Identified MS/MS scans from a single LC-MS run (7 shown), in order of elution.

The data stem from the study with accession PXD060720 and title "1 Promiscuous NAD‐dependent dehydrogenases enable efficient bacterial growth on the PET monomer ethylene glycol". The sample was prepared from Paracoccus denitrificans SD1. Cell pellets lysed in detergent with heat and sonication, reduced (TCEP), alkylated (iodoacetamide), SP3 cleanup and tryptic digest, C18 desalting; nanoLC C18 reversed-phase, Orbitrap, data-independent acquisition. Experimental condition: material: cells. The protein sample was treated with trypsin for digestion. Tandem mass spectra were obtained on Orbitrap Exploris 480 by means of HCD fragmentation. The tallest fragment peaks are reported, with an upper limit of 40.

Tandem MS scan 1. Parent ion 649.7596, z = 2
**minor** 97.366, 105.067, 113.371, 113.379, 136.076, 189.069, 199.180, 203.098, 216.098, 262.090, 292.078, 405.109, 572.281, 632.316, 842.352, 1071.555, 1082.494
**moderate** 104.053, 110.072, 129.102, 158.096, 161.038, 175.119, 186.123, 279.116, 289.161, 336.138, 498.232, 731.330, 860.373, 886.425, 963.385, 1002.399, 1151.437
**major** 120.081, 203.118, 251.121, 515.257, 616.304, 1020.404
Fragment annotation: y1 +R at 175.119; y2 +N at 289.161; y4 +PE at 515.257; y5 +T at 616.304; y6 +D at 731.330; y7 +E at 860.373; y8 +C at 963.385; y9 +G at 1020.404; y10 +M at 1151.437; b2 +FM at 279.116; b3 +G at 336.138; y4-NH3 at 498.232; y9-H2O at 1002.399; a2 at 251.121; GC internal at 161.038; MG internal at 189.069; MGC internal at 292.078; GCED internal at 405.109; imm(M) at 104.053; imm(F) at 120.081
Best candidate: FMGCEDTPENR
Posterior probability: 90%
Alternatives: nothing close
Species: Paracoccus denitrificans

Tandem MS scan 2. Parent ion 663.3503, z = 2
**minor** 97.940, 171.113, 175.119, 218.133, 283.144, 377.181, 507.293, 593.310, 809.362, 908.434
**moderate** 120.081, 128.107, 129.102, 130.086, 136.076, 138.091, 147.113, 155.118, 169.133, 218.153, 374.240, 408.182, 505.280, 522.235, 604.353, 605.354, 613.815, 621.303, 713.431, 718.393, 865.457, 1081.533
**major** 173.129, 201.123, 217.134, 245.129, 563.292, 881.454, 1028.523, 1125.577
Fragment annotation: y1 +K at 147.113; y4 +GVA at 374.240; y5 +M at 505.280; y6 +V at 604.353; y7 +N at 718.393; y8 +Y at 881.454; y9 +F at 1028.523; y10 +P at 1125.577; y10(2+) at 563.292; y11(2+) +T at 613.815; b2 +VT at 201.123; y1-H2O at 129.102; y1-NH3 at 130.086; a2 at 173.129; VA internal at 171.113; PF-CO internal at 217.134; PF internal at 245.129; YNV internal at 377.181; PFYN internal at 522.235; PFYNV internal at 621.303; imm(F) at 120.081; imm(Y) at 136.076
Best candidate: VTPFYNVMGVAK
Posterior probability: 99%
Alternatives: nothing close
Calculated monoisotopic mass: 1324.6849 Da | Species: Paracoccus denitrificans | Stretches of unproven order: G9-A11

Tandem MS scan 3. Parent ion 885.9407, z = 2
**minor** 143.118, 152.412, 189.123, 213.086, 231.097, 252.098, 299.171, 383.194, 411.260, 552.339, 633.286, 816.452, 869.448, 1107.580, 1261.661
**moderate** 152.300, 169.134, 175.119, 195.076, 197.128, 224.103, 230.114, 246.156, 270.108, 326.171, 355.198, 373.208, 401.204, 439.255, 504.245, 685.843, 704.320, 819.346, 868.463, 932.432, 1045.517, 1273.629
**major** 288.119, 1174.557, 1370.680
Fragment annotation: y1 +R at 175.119; y2 +A at 246.156; y4 +EE at 504.245; y5 +E at 633.286; y6 +A at 704.320; y7 +D at 819.346; y8 +I at 932.432; y9 +I at 1045.517; y10 +E at 1174.557; y11 +V at 1273.629; y12 +P at 1370.680; y12(2+) at 685.843; b2 +ET at 231.097; b3 +G at 288.119; b4 +L at 401.204; b2-H2O at 213.086; b3-H2O at 270.108; b4-H2O at 383.194; a4 at 373.208; PV-CO internal at 169.134; PV internal at 197.128; PVE internal at 326.171; LPVE internal at 439.255; PVEII internal at 552.339
Best candidate: ETGLPVEIIDAEEEAR
Posterior probability: 99%
Alternatives: nothing close
Calculated monoisotopic mass: 1769.8683 Da | Species: Paracoccus denitrificans | Stretches of unproven order: E1-T2

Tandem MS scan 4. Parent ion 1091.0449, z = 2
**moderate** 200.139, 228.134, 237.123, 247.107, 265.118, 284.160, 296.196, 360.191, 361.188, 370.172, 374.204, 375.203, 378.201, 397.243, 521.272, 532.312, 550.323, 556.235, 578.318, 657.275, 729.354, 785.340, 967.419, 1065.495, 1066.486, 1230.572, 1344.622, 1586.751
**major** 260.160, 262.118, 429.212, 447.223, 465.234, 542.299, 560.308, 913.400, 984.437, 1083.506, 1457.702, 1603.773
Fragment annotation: y2 +IQ at 260.160; y3 +N at 374.204; y4 +F at 521.272; y15 at 1603.773; b2 +YT at 265.118; b3 +L at 378.201; b4 +S at 465.234; b5 +I at 578.318; y15-NH3 at 1586.751; b2-H2O at 247.107; b3-H2O at 360.191; b4-H2O at 447.223; b5-H2O at 560.308; a2 at 237.123; a5 at 550.323; NI-CO internal at 200.139; NI internal at 228.134; FN internal at 262.118; VFN internal at 361.188; PGSQ internal at 370.172; FNI internal at 375.203; TQQA internal at 429.212; PGSQGE internal at 556.235
Best candidate: YTLSIPGSQGETQQAVFNIQ
Posterior probability: 90%
Alternatives: nothing close
Calculated monoisotopic mass: 2180.0750 Da | Species: Paracoccus denitrificans | Stretches of unproven order: Y1-T2, P6-V16, I19-Q20

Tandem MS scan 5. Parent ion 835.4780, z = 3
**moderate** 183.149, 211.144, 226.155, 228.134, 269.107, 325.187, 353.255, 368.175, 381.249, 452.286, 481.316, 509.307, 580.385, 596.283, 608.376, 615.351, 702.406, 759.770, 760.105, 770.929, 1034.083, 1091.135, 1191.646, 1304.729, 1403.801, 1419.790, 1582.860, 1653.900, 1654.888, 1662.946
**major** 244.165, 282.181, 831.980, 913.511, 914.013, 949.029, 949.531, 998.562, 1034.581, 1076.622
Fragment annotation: y2 +PK at 244.165; y16 at 1662.946; y16(2+) at 831.980; y17(2+) +Y at 913.511; y18(2+) +A at 949.029; y19(2+) +V at 998.562; y20(2+) +A at 1034.083; y22(3+) +PL at 759.770; b3 +GGL at 228.134; b4 +P at 325.187; b6 +LA at 509.307; b7 +V at 608.376; y2-H2O at 226.155; a6 at 481.316; a7 at 580.385; PLA internal at 282.181; GLPL internal at 381.249; PLAVA internal at 452.286; PLAVAY internal at 615.351; y22(3+) iso1 at 760.105; y17(2+) iso1 at 914.013; y18(2+) iso1 at 949.531; y20(2+) iso1 at 1034.581
Best candidate: GGLPLAVAYPQEGAVGIRPTISIPK
Posterior probability: 90%
Alternatives: nothing close
Calculated monoisotopic mass: 2503.4162 Da | Species: Paracoccus denitrificans | Stretches of unproven order: G1-L3, P10-I23, P24-K25

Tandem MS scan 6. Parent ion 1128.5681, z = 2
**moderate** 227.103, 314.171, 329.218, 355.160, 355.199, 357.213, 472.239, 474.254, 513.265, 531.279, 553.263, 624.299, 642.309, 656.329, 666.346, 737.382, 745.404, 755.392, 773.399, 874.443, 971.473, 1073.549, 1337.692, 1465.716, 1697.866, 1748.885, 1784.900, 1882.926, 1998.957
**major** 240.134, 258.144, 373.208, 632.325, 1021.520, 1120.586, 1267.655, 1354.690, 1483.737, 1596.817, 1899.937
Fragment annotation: y3 +PEK at 373.208; y4 +T at 474.254; y5 +G at 531.279; y6 +T at 632.325; y7 +I at 745.404; y8 +E at 874.443; y9 +F at 1021.520; y10 +V at 1120.586; y11 +F at 1267.655; y12 +S at 1354.690; y13 +E at 1483.737; y14 +L at 1596.817; y15 +T at 1697.866; y16 +S at 1784.900; y17 +D at 1899.937; b3 +ASV at 258.144; b4 +V at 357.213; b5 +D at 472.239; b8 +STL at 773.399; y3-H2O at 355.199; y5-H2O at 513.265; y13-H2O at 1465.716; y17-NH3 at 1882.926; b3-H2O at 240.134; b7-H2O at 642.309; b8-H2O at 755.392; b10-H2O at 971.473; a4 at 329.218; PE internal at 227.103; VVD internal at 314.171
Best candidate: ASVVDSTLESFVFEITGTPEK
Posterior probability: 99%
Alternatives: nothing close
Calculated monoisotopic mass: 2255.1209 Da | Species: Paracoccus denitrificans | Stretches of unproven order: A1-V3, P19-K21

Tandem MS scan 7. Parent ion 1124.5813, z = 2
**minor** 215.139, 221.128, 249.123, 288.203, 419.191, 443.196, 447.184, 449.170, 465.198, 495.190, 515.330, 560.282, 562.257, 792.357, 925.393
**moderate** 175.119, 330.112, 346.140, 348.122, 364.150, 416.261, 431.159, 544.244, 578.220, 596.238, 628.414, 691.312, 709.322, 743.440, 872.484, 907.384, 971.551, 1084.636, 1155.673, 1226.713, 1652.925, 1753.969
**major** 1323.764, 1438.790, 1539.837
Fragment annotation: y1 +R at 175.119; y2 +I at 288.203; y3 +Q at 416.261; y4 +V at 515.330; y5 +L at 628.414; y6 +D at 743.440; y7 +E at 872.484; y8 +V at 971.551; y9 +L at 1084.636; y10 +A at 1155.673; y11 +A at 1226.713; y12 +P at 1323.764; y13 +D at 1438.790; y14 +T at 1539.837; y15 +L at 1652.925; y16 +T at 1753.969; b2 +FT at 249.123; b3 +D at 364.150; b4 +M at 495.190; b5 +T at 596.238; b6 +L at 709.322; b8 +TD at 925.393; b3-H2O at 346.140; b6-H2O at 691.312; b7-H2O at 792.357; b8-H2O at 907.384; a2 at 221.128; TL internal at 215.139; TDM-H2O internal at 330.112; TDM internal at 348.122; TDMT internal at 449.170
Best candidate: FTDMTLTDPAALVEDLVQIR
Posterior probability: 99%
Alternatives: nothing close
Calculated monoisotopic mass: 2247.1457 Da | Species: Paracoccus denitrificans | Stretches of unproven order: F1-T2